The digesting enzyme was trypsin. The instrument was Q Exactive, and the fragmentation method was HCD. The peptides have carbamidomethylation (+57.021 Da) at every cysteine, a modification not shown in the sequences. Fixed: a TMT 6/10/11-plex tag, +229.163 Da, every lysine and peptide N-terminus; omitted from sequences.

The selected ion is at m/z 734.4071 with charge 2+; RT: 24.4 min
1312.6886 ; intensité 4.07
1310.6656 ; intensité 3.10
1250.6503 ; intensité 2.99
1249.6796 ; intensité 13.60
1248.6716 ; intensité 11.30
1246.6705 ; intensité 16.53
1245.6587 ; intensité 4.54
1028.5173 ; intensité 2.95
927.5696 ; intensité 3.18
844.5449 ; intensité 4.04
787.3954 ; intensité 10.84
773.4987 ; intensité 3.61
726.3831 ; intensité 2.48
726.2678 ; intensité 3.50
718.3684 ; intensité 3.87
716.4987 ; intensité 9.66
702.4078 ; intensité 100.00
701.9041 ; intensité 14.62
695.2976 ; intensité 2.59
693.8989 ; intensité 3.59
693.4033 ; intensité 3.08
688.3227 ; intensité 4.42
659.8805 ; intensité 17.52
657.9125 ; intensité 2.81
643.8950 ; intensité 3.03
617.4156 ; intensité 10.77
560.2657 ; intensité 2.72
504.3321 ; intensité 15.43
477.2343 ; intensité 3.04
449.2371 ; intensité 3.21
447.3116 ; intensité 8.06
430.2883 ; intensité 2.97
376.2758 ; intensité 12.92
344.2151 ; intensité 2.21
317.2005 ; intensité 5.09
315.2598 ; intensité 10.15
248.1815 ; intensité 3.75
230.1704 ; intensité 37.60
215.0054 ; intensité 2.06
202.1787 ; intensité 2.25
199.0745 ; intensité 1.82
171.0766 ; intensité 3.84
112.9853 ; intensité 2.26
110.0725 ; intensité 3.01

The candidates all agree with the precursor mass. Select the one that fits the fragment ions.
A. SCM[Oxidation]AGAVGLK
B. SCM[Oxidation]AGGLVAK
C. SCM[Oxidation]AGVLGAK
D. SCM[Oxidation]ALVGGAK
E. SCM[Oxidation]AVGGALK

Selected: C, SCM[Oxidation]AGVLGAK. The matched b and y ions number 7 for A, 8 for B, 10 for C, 8 for D and 7 for E.

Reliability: high, 99%
Peak assignments:
376.28  y1
447.31  y2
504.33  y3
617.42  y4
716.50  y5
773.50  y6
844.54  y7
317.20  b1
477.23  b2
695.30  b4
430.29  y2-NH3
560.27  b3-CH4SO
688.32  b5-CH4SO
787.40  b6-CH4SO
449.24  a2
702.41  parent-CH4SO++
230.17  tag ion